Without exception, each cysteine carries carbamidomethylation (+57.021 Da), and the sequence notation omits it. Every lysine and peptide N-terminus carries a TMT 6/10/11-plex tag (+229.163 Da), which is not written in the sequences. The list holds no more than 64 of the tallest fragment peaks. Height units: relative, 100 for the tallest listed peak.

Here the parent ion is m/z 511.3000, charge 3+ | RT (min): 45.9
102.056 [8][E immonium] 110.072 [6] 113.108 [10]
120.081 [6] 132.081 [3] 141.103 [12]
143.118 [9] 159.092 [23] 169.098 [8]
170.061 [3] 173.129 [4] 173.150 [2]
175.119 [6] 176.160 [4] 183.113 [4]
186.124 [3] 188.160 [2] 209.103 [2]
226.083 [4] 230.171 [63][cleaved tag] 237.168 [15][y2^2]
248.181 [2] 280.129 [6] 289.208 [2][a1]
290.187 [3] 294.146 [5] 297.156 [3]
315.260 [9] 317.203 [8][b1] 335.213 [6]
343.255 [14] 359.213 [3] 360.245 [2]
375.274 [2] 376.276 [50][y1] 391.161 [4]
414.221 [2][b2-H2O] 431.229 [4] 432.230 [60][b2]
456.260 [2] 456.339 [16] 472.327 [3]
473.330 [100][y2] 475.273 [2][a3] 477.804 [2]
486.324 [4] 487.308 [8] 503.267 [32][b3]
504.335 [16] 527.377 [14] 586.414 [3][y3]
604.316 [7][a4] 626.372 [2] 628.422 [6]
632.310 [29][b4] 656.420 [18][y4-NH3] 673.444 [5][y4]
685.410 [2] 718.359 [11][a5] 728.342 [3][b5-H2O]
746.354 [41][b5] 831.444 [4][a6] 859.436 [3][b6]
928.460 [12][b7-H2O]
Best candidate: SN[+0.9840]AENISIPK 0.99
Mods: deamidation on N2; Elemental formula: C61[13C]8H116N14[15N]2O22; Matched intensity: 66%; Backbone bonds with an ion: 9 of 9; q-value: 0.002; Protein: Nebulin (Neb, A0A571BF58); Protein's organism: Mus musculus

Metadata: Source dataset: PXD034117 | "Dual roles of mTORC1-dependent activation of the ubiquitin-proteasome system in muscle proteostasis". Sample: Mus musculus. Sample details: material: skeletal muscle. For digestion, trypsin was used. MS used: Q Exactive HF.